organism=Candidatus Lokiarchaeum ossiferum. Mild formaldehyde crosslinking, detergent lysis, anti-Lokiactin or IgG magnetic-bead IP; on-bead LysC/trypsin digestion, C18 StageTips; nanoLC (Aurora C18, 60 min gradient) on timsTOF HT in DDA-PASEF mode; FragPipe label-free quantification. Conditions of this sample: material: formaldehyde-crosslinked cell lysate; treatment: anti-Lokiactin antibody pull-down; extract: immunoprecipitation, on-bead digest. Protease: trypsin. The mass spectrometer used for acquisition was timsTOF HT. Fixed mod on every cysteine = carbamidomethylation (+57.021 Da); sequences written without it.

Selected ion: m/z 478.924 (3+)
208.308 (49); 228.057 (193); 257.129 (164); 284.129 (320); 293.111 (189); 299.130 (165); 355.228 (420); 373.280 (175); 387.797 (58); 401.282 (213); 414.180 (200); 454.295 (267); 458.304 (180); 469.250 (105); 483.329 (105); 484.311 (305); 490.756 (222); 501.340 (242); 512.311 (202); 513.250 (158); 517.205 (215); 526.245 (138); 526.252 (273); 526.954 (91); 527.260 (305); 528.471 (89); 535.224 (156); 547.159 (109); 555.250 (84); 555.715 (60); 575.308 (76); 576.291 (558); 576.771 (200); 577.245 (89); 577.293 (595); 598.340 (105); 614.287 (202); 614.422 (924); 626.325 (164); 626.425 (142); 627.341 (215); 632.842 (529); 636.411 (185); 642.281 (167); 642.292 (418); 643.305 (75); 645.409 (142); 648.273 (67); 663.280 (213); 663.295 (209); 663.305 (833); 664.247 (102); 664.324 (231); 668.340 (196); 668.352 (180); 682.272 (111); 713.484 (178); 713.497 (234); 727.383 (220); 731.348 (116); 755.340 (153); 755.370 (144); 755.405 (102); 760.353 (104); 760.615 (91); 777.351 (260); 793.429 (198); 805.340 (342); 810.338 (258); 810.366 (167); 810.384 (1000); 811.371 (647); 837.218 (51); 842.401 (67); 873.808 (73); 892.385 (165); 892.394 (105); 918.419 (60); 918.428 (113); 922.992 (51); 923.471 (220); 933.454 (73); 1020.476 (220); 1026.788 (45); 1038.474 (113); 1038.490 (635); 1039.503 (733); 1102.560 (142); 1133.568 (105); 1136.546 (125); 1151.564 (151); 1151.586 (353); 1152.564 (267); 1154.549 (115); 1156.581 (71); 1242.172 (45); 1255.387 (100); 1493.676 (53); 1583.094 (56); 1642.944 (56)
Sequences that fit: {"VAILDIFHEYSK": 0.99}
PTMs: none
Elemental formula: C68H103N15O19
Monoisotopic mass: 1433.7555 Da
Matched intensity: 29%
Cleavages seen: 8 of 11
Residues whose order the peaks leave open: E9-K12
Peak assignments:
y6 810.384
y5 663.305
y8 1038.490
y9^2 576.291
y10^2 632.842
a5 484.311
internal-IFHE 527.260
y4 526.252
y7 923.471
y8-18 1020.476
internal-HEYS 517.205
b5 512.311
internal-FHE 414.180
y11^2 668.352
internal-DIFH 513.250
y9 1151.564
y9-18 1133.568
internal-FHEY 577.245